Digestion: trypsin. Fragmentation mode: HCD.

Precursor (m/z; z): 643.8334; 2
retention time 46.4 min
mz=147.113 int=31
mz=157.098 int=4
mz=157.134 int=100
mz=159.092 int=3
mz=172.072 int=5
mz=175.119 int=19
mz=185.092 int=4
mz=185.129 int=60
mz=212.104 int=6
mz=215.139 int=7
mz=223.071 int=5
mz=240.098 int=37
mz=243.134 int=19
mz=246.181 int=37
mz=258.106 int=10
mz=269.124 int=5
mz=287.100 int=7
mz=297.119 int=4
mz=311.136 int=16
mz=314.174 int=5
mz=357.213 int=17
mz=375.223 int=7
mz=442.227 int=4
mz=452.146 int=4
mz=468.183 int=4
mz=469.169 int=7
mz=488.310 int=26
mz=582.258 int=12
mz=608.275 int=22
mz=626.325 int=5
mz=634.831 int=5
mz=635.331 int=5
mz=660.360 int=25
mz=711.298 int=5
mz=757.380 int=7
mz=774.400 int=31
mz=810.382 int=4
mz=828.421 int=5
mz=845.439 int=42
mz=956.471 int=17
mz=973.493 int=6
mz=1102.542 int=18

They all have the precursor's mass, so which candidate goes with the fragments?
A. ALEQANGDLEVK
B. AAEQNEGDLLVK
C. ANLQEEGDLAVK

Choice A (ALEQANGDLEVK). For the b and y ions, the match counts are 12 for A, 2 for B and 2 for C.

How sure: confident, 99%
Peak assignments: 157.13 is a2; 185.13 is b2; 845.44 is y8; 240.10 is int EQ-H2O; 246.18 is y2; 774.40 is y7; 147.11 is y1; 488.31 is y4; 660.36 is y6; 243.13 is int LE; 1102.54 is y10; 956.47 is y9-NH3; 357.21 is y3-H2O; 258.11 is int EQ; 375.22 is y3; 757.38 is y7-NH3; 215.14 is int LE-CO; 287.10 is int NGD; 973.49 is y9; 635.33 is parent-NH3²⁺; 828.42 is y8-NH3; 634.83 is parent-H2O²⁺; 314.17 is b3; 172.07 is int NG; 442.23 is b4